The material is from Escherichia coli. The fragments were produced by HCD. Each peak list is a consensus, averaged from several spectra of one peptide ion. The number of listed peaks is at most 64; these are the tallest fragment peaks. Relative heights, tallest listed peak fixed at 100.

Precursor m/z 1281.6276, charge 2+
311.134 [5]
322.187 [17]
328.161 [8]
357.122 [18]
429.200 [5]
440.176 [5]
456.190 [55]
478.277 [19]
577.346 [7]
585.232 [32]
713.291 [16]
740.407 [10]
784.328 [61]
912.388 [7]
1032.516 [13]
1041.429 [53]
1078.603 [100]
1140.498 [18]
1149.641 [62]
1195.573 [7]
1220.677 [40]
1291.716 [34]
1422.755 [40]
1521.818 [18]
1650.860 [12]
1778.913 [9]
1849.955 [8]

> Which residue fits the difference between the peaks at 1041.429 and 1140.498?
The gap equals 99.069 and corresponds to valine (V), which has a residue mass of 99.068.

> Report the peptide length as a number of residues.
The peptide has 23 residues.

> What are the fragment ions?
y2 +FR (322.187); y4 +GV (478.277); y5 +V (577.346); y6 +Y (740.407); y9 +PLQ (1078.603); y10 +A (1149.641); y11 +A (1220.677); y12 +A (1291.716); y13 +M (1422.755); y14 +V (1521.818); y15 +E (1650.860); y16 +Q (1778.913); y17 +A (1849.955); b3 +C[Pyro-carbamidomethyl]VN (357.122); b4 +V (456.190); b5 +E (585.232); b6 +Q (713.291); b7 +A (784.328); b8 +Q (912.388); b9 +E (1041.429); b10 +V (1140.498); int. QAQ (328.161)

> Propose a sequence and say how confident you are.
C[Pyro-carbamidomethyl]VNVEQAQEVMAAAPLQYVGVFR [very strong]

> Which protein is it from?
Tryptophan biosynthesis protein TrpCF (trpC, P00909), residues 291 to 313.